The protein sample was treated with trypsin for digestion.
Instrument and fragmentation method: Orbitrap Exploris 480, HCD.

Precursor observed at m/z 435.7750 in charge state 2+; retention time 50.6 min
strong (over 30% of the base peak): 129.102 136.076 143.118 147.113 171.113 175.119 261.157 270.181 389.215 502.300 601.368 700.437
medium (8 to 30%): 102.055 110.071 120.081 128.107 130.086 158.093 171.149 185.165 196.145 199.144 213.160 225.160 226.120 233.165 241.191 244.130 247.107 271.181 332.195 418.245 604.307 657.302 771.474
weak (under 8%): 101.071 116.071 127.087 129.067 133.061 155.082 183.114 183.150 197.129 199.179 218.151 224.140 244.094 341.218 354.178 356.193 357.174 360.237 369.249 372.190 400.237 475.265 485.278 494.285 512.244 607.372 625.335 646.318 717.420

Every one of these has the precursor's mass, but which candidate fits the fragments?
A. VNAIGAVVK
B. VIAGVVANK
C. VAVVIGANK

The peptide is VAVVIGANK (C). Matched b and y fragment ions: 2 for A, 6 for B and 11 for C.

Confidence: almost certain, 99%
Peak annotations: b2+ at 171.113 | a2+ at 143.118 | y5+ at 502.300 | y1-H2O+ at 129.102 | y4+ at 389.215 | y6+ at 601.368 | b3+ at 270.181 | y2+ at 261.157 | y7+ at 700.437 | y1+ at 147.113 | int(VV-CO) at 171.149 | y8+ at 771.474 | y1-NH3+ at 130.086 | int(VI-CO) at 185.165 | int(VV) at 199.144 | y3+ at 332.195 | int(VI) at 213.160 | y2-NH3+ at 244.130 | int(GA-CO) at 101.071 | int(IGAN) at 356.193 | b4+ at 369.249 | y4-NH3+ at 372.190 | int(GA) at 129.067 | int(VIGA) at 341.218